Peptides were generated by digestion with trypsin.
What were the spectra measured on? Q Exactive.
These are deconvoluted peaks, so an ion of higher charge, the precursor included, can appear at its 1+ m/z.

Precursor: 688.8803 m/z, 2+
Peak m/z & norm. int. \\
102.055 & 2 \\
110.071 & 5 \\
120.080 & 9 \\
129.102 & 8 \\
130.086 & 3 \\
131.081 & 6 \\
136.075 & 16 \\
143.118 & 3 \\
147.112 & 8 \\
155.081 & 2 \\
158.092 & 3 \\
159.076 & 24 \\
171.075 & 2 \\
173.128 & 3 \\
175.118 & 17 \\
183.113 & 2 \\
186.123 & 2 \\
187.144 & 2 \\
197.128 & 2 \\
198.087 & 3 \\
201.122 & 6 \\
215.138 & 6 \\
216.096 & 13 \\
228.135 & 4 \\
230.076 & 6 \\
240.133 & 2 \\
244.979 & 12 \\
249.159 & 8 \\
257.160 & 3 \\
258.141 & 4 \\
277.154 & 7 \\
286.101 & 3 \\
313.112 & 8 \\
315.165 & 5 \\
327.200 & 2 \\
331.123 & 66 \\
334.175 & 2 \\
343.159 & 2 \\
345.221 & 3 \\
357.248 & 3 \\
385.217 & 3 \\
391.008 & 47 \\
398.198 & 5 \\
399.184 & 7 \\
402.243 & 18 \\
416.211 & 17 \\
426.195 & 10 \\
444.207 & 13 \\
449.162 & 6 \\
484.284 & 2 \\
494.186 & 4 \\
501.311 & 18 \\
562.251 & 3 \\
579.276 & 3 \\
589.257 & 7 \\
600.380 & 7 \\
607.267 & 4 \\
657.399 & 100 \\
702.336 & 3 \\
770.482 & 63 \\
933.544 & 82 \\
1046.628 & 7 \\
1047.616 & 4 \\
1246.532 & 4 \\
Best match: TGGDIYLGVVGAVR
Confidence: very strong, 99%
Elemental formula: C61H101N17O19; Precursor error: +0.1 ppm; Share of listed intensity explained: 76%; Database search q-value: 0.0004; Measured neutral mass: 1375.746 Da
Assignments: a(2) (131.081), immonium Y (136.075), y(1)-NH3 (158.092), b(2) (159.076), y(1) (175.118), b(3)-H2O (198.087), b(3) (216.096), internal VGA (228.135), internal GGD (230.076), internal IY-CO (249.159), y(2)-NH3 (257.160), internal IY (277.154), b(4)-H2O (313.112), internal VVGA (327.200), b(4) (331.123), internal YLG (334.175), internal GGDI (343.159), y(3) (345.221), y(4)-NH3 (385.217), y(4) (402.243), a(5) (416.211), b(5)-H2O (426.195), b(5) (444.207), y(5)-NH3 (484.284), y(5) (501.311), a(6) (579.276), b(6)-H2O (589.257), y(6) (600.380), b(6) (607.267), y(7) (657.399), b(7)-H2O (702.336), y(8) (770.482), y(9) (933.544), y(10) (1046.628)